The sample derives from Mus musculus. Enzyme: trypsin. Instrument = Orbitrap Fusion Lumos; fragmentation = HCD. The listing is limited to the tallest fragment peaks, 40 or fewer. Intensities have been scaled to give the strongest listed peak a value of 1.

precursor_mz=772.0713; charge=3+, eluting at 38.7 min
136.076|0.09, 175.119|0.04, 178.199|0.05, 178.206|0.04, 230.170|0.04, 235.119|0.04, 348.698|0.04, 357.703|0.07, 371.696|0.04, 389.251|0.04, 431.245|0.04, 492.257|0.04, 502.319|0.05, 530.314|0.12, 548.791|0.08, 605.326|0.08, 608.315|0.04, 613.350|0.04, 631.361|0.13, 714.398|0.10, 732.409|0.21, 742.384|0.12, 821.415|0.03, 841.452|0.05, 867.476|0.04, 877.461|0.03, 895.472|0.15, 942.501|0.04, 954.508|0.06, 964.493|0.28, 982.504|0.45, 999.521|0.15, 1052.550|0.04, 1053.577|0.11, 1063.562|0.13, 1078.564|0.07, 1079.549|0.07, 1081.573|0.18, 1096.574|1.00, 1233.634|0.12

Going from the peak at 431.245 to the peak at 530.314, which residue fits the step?
The residue mass of valine (V) is 99.068, which matches the gap of 99.069.

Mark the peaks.
175.119: y1, 389.251: y3, 605.326: y5, 742.384: y6, 371.696: y6++, 841.452: y7, 942.501: y8, 999.521: y9, 1096.574: y10, 548.791: y10++, 1233.634: y11, 431.245: b3, 530.314: b4, 631.361: b5, 732.409: b6, 895.472: b7, 982.504: b8, 1081.573: b9, 1078.564: y10-H2O, 1079.549: y10-NH3, 608.315: y11-H2O++, 613.350: b5-H2O, 714.398: b6-H2O, 877.461: b7-H2O, 964.493: b8-H2O, 1063.562: b9-H2O, 502.319: a4, 867.476: a7, 954.508: a8, 1053.577: a9, 235.119: internal-HP, 492.257: internal-PGTVH, 136.076: Y immonium, 230.170: whole tag

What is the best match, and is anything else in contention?
[TMT6plex]-GSGVTTYSVHPGTVHSELTR [confident]

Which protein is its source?
Retinol dehydrogenase 11 (Rdh11, Q9QYF1), residues 219 to 238; it is shared, with other genes numbering 1.

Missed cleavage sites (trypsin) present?
There are none.